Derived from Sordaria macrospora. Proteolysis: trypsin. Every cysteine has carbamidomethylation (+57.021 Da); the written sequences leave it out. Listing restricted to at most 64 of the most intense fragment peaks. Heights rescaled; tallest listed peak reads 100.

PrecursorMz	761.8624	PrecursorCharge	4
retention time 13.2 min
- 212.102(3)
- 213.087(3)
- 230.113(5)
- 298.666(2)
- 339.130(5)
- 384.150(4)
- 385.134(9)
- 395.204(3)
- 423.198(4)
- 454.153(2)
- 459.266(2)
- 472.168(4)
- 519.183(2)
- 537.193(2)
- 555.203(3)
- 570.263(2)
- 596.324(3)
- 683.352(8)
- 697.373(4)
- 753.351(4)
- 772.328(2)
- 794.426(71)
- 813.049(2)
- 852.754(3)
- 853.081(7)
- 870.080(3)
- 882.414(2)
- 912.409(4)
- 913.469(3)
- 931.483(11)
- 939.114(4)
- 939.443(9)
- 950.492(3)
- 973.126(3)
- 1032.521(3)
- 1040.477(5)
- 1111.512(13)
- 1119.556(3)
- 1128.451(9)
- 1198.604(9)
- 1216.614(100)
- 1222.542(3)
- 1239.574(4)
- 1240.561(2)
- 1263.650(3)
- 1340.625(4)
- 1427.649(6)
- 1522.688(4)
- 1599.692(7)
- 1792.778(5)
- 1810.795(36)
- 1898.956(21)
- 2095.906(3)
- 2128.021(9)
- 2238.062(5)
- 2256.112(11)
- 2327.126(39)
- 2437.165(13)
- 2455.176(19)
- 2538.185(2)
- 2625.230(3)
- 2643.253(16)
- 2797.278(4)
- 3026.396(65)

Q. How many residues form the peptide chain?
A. A total of 28 residues.

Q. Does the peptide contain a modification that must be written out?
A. No modifications to list.

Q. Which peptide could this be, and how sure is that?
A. QTGDSTQAQNDIRSPNDPSTHPTHVNAR
Posterior probability: 0.99

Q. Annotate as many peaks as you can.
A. [(459.266, "y4"), (596.324, "y5"), (298.666, "y5^2+"), (697.373, "y6"), (794.426, "y7"), (931.483, "y8"), (1032.521, "y9"), (1119.556, "y10"), (1216.614, "y11"), (1898.956, "y17"), (2128.021, "y19"), (2327.126, "y21"), (2455.176, "y22"), (852.754, "y23^3+"), (2643.253, "y24"), (939.114, "y26^3+"), (230.113, "b2"), (913.469, "y8-18"), (1198.604, "y11-18"), (2238.062, "y20-18"), (2437.165, "y22-18"), (2625.230, "y24-18"), (2797.278, "y26-18"), (212.102, "b2-18"), (213.087, "b2-17"), (384.150, "b4-18"), (385.134, "b4-17"), (472.168, "b5-17"), (1128.451, "b11-18"), (1810.795, "b17-18"), (2095.906, "b20-18"), (423.198, "internal PSTH"), (853.081, "y23^3+ isotope"), (939.443, "y26^3+ isotope")]

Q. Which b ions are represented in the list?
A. b2.

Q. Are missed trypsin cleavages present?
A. Cleavage was missed after R13, for a total of 1.

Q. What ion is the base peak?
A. mz=1216.614; ion=y11; description=the last 11 residues (PSTHPTHVNAR), charge 1+

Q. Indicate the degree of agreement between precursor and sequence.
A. The mass error is +3.7 ppm, as the calculated m/z is 761.8596.